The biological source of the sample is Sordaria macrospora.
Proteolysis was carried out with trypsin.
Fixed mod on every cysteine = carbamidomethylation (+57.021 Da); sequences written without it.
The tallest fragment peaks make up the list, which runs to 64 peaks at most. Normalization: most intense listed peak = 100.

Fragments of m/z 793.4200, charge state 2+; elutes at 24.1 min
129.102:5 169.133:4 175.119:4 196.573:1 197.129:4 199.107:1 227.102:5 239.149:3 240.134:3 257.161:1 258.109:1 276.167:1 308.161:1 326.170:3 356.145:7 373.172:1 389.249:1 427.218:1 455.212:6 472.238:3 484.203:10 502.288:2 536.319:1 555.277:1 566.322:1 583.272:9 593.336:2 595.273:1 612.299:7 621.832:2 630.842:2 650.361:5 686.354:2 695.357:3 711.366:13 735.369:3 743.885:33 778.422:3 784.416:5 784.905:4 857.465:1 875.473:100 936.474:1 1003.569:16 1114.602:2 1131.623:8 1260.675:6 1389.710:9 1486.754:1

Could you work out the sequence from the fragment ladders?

The neutral mass calculated from the precursor m/z 793.4200 and charge 2+ is 1584.825 Da.

Take water plus a proton (19.018) as the start and read the y series from the C-terminus:
y1 175.119: +156.101 = R
y2 276.167: +101.048 = T
y3 389.249: +113.082 = L/I
y4 536.319: +147.070 = F
y5 593.336: +57.017 = G
y6 650.361: +57.025 = G
y7 778.422: +128.061 = Q
y8 875.473: +97.051 = P
y9 1003.569: +128.096 = K
y10 1131.623: +128.054 = Q
y11 1260.675: +129.052 = E
y12 1389.710: +129.035 = E
y13 1486.754: +97.044 = P
Remainder from the last y ion to MH+: 99.08 = V

Series: b; read from: N-terminus; start: a proton (1.007):
b2 197.129: +196.122 = a gap, perhaps P + V
b3 326.170: +129.041 = E
b4 455.212: +129.042 = E
b5 583.272: +128.060 = Q
b6 711.366: +128.094 = K
b8 936.474: +225.108 = a gap, perhaps P + Q

Assigned peptide VPEEQKPQGGFLTR, theoretical mass 1584.826 Da. These steps cannot tell L from I.

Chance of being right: 0.99
Annotated peaks:
mz,ion
875.473,y8
743.885,y13^2
1003.569,y9
711.366,b6
484.203,internal PEEQ
583.272,b5
1389.710,y12
1131.623,y10
612.299,internal PEEQK
356.145,internal PEE
455.212,b4
1260.675,y11
784.416,parent-H2O^2
650.361,y6
227.102,internal PE
175.119,y1
169.133,a2
784.905,parent-NH3^2
197.129,b2
735.369,y13-NH3^2
326.170,b3
695.357,y12^2
778.422,y7
630.842,y11^2
621.832,y11-H2O^2
1114.602,y10-NH3
686.354,y12-H2O^2
593.336,y5
502.288,y9^2
427.218,a4
1486.754,y13
936.474,b8
308.161,b3-H2O
257.161,internal QK
555.277,a5
258.109,internal EQ
276.167,y2
857.465,y8-H2O
199.107,internal PE-CO
536.319,y4
389.249,y3
566.322,y10^2